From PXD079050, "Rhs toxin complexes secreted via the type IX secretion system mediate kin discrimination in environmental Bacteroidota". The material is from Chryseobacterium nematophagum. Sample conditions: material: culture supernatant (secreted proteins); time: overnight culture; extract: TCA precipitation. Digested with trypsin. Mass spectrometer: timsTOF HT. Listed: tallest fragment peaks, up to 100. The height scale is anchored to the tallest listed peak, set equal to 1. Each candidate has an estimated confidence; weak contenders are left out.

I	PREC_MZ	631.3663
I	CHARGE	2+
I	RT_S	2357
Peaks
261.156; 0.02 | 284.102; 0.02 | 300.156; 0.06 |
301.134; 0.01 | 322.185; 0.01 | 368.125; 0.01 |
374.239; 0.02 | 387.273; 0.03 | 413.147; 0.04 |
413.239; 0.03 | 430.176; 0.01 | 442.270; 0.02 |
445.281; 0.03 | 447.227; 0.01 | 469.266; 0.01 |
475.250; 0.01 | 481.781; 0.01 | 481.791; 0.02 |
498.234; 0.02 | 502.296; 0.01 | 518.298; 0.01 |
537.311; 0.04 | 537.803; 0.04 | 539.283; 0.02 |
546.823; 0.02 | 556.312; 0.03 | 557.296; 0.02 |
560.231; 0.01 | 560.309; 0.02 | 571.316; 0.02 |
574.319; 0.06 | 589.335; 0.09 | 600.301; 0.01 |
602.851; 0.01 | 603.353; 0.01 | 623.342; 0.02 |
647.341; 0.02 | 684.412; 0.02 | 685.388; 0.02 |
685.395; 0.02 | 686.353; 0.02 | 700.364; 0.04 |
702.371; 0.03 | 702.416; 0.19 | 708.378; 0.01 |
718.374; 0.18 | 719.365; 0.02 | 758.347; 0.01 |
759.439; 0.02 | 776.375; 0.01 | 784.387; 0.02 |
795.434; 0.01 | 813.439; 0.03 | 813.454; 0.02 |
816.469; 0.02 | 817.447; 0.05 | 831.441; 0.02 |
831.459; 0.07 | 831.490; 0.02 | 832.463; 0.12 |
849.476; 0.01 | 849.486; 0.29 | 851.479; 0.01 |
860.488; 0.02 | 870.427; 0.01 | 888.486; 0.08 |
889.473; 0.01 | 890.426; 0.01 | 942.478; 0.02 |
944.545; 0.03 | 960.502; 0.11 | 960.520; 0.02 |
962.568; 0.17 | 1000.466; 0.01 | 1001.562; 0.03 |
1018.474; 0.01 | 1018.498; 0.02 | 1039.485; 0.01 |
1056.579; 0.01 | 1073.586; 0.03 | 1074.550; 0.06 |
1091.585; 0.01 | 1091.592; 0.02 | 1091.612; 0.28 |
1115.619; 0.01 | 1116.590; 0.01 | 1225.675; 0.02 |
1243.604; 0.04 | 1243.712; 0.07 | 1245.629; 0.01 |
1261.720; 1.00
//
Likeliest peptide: GIELFKEALNK, very high, 99%
Elemental formula: C58H96N14O17; Precursor mass error: +8.1 ppm; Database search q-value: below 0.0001; Observed mass: 1260.718 Da; Stretches of unproven order: none
Fragment annotation: 261.156 y2+ | 374.239 y3+ | 445.281 y4+ | 574.319 y5+ | 702.416 y6+ | 849.486 y7+ | 962.568 y8+ | 481.791 y8++ | 1091.612 y9+ | 602.851 y10++ | 300.156 b3+ | 413.239 b4+ | 560.309 b5+ | 817.447 b7+ | 888.486 b8+ | 1001.562 b9+ | 1115.619 b10+ | 556.312 y5-H2O+ | 557.296 y5-NH3+ | 684.412 y6-H2O+ | 685.388 y6-NH3+ | 832.463 y7-NH3+ | 944.545 y8-H2O+ | 1073.586 y9-H2O+ | 537.311 y9-H2O++ | 537.803 y9-NH3++ | 860.488 a8+ | 1261.720 precursor+ | 442.270 int. KEAL | 518.298 int. ELFK | 603.353 y10++ isotope
Likely interfering peptide: WNELESDVLR, 2+, precursor 630.82. Ions: 387.273 y3+ | 430.176 b3+ | 502.296 y4+ | 589.335 y5+ | 718.374 y6+ | 831.459 y7+ | 960.502 y8+ | 1074.550 y9+